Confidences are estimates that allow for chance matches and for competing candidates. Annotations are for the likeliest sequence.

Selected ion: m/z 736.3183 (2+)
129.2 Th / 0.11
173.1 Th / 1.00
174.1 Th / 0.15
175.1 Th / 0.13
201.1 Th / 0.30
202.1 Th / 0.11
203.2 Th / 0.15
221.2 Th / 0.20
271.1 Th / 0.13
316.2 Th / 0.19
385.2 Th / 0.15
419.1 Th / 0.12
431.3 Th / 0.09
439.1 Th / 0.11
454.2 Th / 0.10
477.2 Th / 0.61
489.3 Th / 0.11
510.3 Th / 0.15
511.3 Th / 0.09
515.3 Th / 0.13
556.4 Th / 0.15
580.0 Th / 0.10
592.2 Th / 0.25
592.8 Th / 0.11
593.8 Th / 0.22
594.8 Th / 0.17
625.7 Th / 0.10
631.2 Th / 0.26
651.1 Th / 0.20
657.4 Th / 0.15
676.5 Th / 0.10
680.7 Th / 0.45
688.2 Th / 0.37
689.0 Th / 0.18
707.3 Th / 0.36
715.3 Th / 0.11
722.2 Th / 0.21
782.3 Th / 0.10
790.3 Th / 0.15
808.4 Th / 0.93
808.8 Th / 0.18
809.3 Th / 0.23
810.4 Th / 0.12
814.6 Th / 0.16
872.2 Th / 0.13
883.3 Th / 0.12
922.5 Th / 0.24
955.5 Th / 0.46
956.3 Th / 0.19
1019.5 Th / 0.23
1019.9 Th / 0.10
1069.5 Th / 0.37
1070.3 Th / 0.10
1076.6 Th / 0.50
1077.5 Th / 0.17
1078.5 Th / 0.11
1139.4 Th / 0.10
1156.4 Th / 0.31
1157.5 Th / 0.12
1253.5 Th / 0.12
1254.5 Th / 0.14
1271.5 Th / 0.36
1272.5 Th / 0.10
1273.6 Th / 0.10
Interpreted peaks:
mz,ion
175.1,y1 +R
477.2,y5
592.2,y6 +D
707.3,y7 +D
808.4,y8 +T
955.5,y9 +F
1069.5,y10 +N
1156.4,y11 +S
1271.5,y12 +D
201.1,b2 +SI
316.2,b3 +D
1253.5,y12-H2O
1254.5,y12-NH3
385.2,b4-H2O
173.1,a2
489.3,a5
956.3,y9 isotope
1070.3,y10 isotope
1157.5,y11 isotope
1272.5,y12 isotope
Top hit: SIDSNFTDDGGTSR (prob. 0.99)
Elemental formula: C58H90N18O27 | Calculated monoisotopic mass: 1470.6223 Da | Error: -0.2 ppm | Share of listed intensity explained: 47% | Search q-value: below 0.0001 | Species: Trichodesmium erythraeum | Observed mass: 1470.622 Da | Order not fixed by the main ion series: S1-I2, G10-S13

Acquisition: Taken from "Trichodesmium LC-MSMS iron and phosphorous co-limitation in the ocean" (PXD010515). The sample under study is from Trichodesmium erythraeum IMS101. Sample details: strain: IMS101. enzyme=trypsin. The spectra were recorded on Orbitrap Fusion. Fragments were measured at unit resolution, so match them within 0.5 m/z.